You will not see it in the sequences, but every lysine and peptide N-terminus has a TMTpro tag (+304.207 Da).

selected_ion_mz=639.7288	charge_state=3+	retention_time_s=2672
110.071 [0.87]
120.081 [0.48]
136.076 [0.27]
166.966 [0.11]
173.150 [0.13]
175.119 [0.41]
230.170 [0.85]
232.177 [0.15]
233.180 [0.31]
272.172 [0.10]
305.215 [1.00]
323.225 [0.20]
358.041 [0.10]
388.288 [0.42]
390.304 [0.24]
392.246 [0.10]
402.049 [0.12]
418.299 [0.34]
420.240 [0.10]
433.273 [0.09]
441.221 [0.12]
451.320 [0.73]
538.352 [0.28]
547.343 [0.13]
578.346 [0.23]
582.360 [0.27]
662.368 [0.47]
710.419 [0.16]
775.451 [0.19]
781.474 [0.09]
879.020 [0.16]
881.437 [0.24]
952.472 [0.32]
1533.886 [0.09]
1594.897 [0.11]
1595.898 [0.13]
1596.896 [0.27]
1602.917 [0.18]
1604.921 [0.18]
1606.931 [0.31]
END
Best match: IEDLKQMK
Posterior probability: 99%
Other candidates: nothing close
PTMs: only the fixed ones
Formula: C67[13C]21H152N14[15N]6O23S
Explained intensity: 32%
Bond coverage: 7 of 7
From protein: 1-phosphatidylinositol 4,5-bisphosphate phosphodiesterase beta-4 (PLCB4, Q15147)
Organism: Homo sapiens
Measured neutral mass: 1916.165 Da
Order not fixed by the main ion series: none
Peak assignments: 451.320 is y1, 582.360 is y2, 710.419 is y3, 418.299 is b1, 547.343 is b2, 662.368 is b3, 775.451 is b4, 390.304 is a1, 305.215 is intact tag

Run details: Sample: Homo sapiens. Conditions of this sample: strain: LNCaP; material: nuclear lysate. Proteolysis was carried out with trypsin. Instrument: Orbitrap Exploris 480, HCD.